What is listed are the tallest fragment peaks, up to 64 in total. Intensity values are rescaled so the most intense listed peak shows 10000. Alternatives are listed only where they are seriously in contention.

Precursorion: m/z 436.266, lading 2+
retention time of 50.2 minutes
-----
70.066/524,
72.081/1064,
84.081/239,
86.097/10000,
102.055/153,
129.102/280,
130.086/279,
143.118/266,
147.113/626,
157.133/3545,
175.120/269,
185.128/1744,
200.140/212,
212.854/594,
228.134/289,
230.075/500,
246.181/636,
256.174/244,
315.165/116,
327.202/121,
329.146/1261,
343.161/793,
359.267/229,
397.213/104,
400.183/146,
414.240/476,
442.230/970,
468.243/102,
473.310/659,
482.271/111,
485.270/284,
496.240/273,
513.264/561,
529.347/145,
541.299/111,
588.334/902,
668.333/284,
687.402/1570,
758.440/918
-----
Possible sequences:
1. LAVDNLVK, probability 99%
Calculated monoisotopic mass: 870.5175 Da; Explained intensity: 87%; Bonds covered: 7 of 7; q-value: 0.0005; Source protein: Vinculin (DPMN_012852, A0A9D4N7T8); Species: Dreissena polymorpha; Precursor neutral mass: 870.517 Da; Residues whose order the peaks leave open: none
Labelled peaks: {"y1": 147.11, "y2": 246.18, "y3": 359.27, "y4": 473.31, "y5": 588.33, "y6": 687.40, "y7": 758.44, "b2": 185.13, "b5": 513.26, "y1-H2O": 129.10, "y1-NH3": 130.09, "b5-NH3": 496.24, "a2": 157.13, "a5": 485.27, "int(NL-CO)": 200.14, "int(NL)": 228.13, "int(NLV)": 327.20, "int(VDN)": 329.15, "int(DNL)": 343.16, "int(AVDN)": 400.18, "int(VDNL)": 442.23, "imm. V": 72.08, "imm. K-NH3": 84.08, "imm. L/I": 86.10}

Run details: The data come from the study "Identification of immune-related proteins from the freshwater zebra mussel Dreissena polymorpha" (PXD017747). This sample is of Dreissena polymorpha origin. Protein cleavage by trypsin. MS instrument: Q Exactive HF.